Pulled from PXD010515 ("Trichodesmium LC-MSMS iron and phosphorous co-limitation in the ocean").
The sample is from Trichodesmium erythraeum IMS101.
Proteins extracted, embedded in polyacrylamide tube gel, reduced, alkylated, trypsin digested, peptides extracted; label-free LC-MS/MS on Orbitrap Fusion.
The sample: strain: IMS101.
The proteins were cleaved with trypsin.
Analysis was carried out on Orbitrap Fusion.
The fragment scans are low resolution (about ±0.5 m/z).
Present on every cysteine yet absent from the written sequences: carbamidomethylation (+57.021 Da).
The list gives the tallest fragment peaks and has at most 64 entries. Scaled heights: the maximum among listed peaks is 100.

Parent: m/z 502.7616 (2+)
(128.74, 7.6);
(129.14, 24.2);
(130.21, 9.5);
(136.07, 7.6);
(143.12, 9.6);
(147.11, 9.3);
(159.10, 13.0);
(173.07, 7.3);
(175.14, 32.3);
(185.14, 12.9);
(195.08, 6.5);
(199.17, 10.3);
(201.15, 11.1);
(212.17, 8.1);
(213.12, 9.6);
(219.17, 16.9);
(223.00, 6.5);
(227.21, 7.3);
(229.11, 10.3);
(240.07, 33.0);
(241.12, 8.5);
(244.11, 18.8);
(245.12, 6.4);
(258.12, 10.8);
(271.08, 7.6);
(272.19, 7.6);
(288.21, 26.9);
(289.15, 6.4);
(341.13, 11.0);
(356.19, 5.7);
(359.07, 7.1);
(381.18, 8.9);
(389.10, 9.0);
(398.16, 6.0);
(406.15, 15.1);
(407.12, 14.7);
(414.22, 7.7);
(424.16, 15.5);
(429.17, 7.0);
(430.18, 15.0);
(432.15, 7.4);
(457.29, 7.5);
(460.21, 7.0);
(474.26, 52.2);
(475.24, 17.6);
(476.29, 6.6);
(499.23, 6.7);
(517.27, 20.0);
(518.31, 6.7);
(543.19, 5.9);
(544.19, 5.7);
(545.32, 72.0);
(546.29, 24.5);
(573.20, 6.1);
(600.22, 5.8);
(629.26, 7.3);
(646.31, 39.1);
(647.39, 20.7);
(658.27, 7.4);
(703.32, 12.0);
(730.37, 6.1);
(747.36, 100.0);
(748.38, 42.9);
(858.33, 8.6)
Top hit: EQTTAWLR
How sure: confident, 99%
Modifications: none | Elemental formula: C44H69N13O14 | Monoisotopic mass: 1003.5087 Da | Bonds covered: 6 of 7 | Protein's organism: Trichodesmium erythraeum | Neutral mass: 1003.509 Da | Order taken from the database: E1-Q2
Annotated peaks: 159.10 [imm. W]; 175.14 [y1]; 240.07 [b2-H2O]; 258.12 [b2]; 271.08 [y2-NH3]; 288.21 [y2]; 341.13 [b3-H2O]; 359.07 [b3]; 457.29 [y3-NH3]; 460.21 [b4]; 474.26 [y3]; 475.24 [y3 iso1]; 545.32 [y4]; 546.29 [y4 iso1]; 629.26 [y5-NH3]; 646.31 [y5]; 647.39 [y5 iso1]; 730.37 [y6-NH3]; 747.36 [y6]; 748.38 [y6 iso1]